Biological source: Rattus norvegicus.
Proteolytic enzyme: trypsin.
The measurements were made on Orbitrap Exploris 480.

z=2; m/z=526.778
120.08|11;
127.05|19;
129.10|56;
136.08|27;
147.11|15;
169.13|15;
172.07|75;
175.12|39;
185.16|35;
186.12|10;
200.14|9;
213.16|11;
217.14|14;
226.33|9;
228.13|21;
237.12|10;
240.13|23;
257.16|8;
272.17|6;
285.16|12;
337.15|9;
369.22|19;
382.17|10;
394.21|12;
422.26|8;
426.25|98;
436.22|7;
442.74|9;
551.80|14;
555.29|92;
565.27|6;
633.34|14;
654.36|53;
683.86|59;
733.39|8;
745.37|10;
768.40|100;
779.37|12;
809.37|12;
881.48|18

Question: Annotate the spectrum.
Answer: 175.12 (y1), 272.17 (y2), 369.22 (y3), 426.25 (y4), 555.29 (y5), 654.36 (y6), 768.40 (y7), 881.48 (y8), 172.07 (b2), 285.16 (b3), 382.17 (b4-NH3), 257.16 (a3), 200.14 (int NI-CO), 228.13 (int NI)

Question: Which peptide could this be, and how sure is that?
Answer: GNINVEGPPR
Confidence: near certain